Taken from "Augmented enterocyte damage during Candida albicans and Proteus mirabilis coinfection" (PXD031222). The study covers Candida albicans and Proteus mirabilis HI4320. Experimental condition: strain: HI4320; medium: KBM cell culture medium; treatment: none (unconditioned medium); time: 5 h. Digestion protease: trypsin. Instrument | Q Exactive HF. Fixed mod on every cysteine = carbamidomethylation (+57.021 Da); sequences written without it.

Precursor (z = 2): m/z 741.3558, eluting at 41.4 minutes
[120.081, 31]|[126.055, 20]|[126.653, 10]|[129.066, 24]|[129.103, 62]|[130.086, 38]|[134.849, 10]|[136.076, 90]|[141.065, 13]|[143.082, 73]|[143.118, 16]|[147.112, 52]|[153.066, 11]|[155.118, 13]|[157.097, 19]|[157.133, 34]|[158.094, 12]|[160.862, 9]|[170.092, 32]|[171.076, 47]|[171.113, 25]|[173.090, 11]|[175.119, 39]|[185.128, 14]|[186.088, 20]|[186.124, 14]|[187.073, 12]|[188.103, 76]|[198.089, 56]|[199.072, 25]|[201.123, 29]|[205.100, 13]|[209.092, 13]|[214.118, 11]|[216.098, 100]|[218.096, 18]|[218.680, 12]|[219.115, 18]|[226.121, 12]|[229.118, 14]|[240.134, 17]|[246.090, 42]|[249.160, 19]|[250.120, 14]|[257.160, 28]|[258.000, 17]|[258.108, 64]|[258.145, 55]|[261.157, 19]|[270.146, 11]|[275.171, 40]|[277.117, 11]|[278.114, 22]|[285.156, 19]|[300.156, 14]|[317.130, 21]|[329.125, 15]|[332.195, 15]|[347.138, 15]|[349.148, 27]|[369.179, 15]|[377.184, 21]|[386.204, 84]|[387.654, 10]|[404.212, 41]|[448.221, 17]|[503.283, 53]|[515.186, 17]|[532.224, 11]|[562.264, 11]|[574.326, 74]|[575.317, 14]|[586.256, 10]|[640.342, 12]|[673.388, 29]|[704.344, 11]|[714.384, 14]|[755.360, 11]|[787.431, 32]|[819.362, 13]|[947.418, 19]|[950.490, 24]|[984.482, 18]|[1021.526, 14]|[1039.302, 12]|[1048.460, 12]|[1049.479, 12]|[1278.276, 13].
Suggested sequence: NTMNAYNVAVEQK (prob. 99%)
PTMs: none; Monoisotopic mass: 1480.6980 Da; Mass error: -0.7 ppm; Backbone bonds with an ion: 11 of 12; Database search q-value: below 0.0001; From protein: S-adenosylmethionine:tRNA ribosyltransferase-isomerase (queA, B4EU12); Protein positions: 319-331; Species: Proteus mirabilis; Observed mass: 1480.697 Da; Order not shown by the fragments: N1-T2
Labelled peaks: 147.11 -> y1 | 275.17 -> y2 | 404.21 -> y3 | 503.28 -> y4 | 574.33 -> y5 | 673.39 -> y6 | 787.43 -> y7 | 950.49 -> y8 | 1021.53 -> y9 | 216.10 -> b2 | 347.14 -> b3 | 532.22 -> b5 | 129.10 -> y1-H2O | 130.09 -> y1-NH3 | 257.16 -> y2-H2O | 258.15 -> y2-NH3 | 386.20 -> y3-H2O | 198.09 -> b2-H2O | 199.07 -> b2-NH3 | 329.13 -> b3-H2O | 515.19 -> b5-NH3 | 188.10 -> a2 | 143.12 -> VA-CO internal | 158.09 -> NA-CO internal | 171.11 -> VA internal | 186.09 -> NA internal | 186.12 -> NV-CO internal | 201.12 -> VE-CO internal | 214.12 -> NV internal | 218.10 -> MN-CO internal | 229.12 -> VE internal | 246.09 -> MN internal | 250.12 -> YN-CO internal | 258.11 -> EQ internal | 278.11 -> YN internal | 285.16 -> NVA internal | 300.16 -> AVE internal | 317.13 -> MNA internal | 349.15 -> NAY internal | 377.18 -> YNV internal | 448.22 -> AYNV internal | 136.08 -> Y immonium